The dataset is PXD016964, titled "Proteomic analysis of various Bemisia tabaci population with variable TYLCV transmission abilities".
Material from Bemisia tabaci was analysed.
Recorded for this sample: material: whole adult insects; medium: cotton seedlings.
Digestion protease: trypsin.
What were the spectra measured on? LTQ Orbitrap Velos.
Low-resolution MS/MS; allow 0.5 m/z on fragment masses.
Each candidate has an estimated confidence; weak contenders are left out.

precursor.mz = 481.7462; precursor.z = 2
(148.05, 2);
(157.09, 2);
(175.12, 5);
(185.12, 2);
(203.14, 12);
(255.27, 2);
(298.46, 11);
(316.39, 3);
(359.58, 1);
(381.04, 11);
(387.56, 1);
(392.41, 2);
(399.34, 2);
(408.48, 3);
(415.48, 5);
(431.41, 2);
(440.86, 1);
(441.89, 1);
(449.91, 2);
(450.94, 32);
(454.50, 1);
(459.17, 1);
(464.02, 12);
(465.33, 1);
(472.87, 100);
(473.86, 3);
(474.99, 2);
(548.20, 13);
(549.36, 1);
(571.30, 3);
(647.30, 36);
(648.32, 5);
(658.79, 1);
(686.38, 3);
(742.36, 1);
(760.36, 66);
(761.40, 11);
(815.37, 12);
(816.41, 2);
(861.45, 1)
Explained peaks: [(148.05, "y1"), (175.12, "a2"), (203.14, "b2"), (381.04, "y6^2+"), (472.87, "parent-H2O^2+"), (548.20, "y4"), (549.36, "y4 isotope"), (571.30, "b5"), (647.30, "y5"), (648.32, "y5 isotope"), (686.38, "b6"), (760.36, "y6"), (761.40, "y6 isotope"), (815.37, "b7"), (816.41, "b7 isotope")]
Peptide: TTIVRDEE
Estimated probability: 90%
Theoretical neutral mass: 961.4716 Da
Error: +6.4 ppm
Bond coverage: 6 of 7
Protein: Large ribosomal subunit protein uL6 (BEMITA_LOCUS11794, A0A9P0ALN9)
Observed mass: 961.478 Da